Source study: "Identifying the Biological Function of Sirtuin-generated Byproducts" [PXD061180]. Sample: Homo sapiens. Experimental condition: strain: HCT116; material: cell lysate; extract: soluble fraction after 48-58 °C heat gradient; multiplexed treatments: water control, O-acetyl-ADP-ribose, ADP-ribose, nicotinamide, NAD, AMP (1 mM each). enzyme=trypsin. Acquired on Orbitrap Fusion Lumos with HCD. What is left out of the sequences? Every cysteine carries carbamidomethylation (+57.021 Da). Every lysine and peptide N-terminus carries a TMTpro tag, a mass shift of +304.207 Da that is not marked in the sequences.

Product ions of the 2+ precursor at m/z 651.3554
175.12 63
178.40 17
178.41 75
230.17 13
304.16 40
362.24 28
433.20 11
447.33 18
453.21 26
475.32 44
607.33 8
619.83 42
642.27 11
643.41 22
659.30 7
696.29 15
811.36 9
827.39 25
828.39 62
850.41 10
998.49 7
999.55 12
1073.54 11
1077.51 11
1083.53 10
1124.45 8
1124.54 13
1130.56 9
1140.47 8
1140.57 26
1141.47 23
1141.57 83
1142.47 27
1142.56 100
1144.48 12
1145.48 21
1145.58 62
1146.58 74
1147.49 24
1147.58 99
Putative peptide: GIPAPEEER (99%)
Modified residues: only the fixed ones
Chemical formula: C50[13C]7H93N13[15N]2O19
Calculated monoisotopic mass: 1300.6948 Da
Matched intensity: 23%
Bond coverage: 6 of 8
Neutral mass: 1300.696 Da
Annotated peaks: 175.12 (y1), 304.16 (y2), 433.20 (y3), 659.30 (y5), 827.39 (y7), 362.24 (b1), 475.32 (b2), 643.41 (b4), 642.27 (y5-17), 447.33 (a2)